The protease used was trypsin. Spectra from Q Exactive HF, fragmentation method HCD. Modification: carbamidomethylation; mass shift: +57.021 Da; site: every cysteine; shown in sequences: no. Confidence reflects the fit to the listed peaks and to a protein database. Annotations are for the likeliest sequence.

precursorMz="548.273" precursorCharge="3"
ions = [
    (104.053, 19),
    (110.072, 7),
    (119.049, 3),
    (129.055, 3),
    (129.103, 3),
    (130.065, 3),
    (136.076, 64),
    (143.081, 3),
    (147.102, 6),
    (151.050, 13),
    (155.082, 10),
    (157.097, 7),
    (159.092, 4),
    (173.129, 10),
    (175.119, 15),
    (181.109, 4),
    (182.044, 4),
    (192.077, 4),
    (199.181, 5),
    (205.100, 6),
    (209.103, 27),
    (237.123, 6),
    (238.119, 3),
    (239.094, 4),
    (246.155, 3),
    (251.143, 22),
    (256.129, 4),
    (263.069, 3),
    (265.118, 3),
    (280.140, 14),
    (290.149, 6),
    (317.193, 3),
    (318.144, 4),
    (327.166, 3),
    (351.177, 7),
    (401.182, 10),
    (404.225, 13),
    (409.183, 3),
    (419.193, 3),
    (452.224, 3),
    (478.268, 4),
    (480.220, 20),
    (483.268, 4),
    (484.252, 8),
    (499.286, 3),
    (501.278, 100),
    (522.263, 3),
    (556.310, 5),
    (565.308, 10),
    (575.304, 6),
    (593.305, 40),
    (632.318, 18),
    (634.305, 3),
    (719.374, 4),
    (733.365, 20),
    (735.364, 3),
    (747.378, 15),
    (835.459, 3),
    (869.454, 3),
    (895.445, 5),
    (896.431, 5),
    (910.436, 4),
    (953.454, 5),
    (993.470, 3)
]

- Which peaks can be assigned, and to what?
  175.119: y1 +R | 246.155: y2 +A | 317.193: y3 +A | 404.225: y4 +S | 501.278: y5 +P | 251.143: y5(2+) | 632.318: y6 +M | 733.365: y7 +T | 896.431: y8 +Y | 953.454: y9 +G | 209.103: b2 +AH | 280.140: b3 +A | 351.177: b4 +A | 480.220: b5 +E | 593.305: b6 +L | 747.378: b8 +PG | 910.436: b9 +Y | 483.268: y5-18 | 484.252: y5-17 | 993.470: b10-18 | 181.109: a2 | 452.224: a5 | 565.308: a6 | 143.081: internal AA | 155.082: internal PG | 237.123: internal YT-28 | 238.119: internal PSA-18 | 256.129: internal PSA | 265.118: internal YT | 318.144: internal PGY | 327.166: internal PSAA | 409.183: internal HAAE | 419.193: internal PGYT | 104.053: imm M | 110.072: imm H | 136.076: imm Y

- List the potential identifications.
  AHAAELPGYTMPSAAR
Confidence in the match: 0.99
Also possible: -

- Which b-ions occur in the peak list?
  b2, b3, b4, b5, b6, b8 and b9.

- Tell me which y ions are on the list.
  y1, y2, y3, y4, y5, y6, y7, y8 and y9.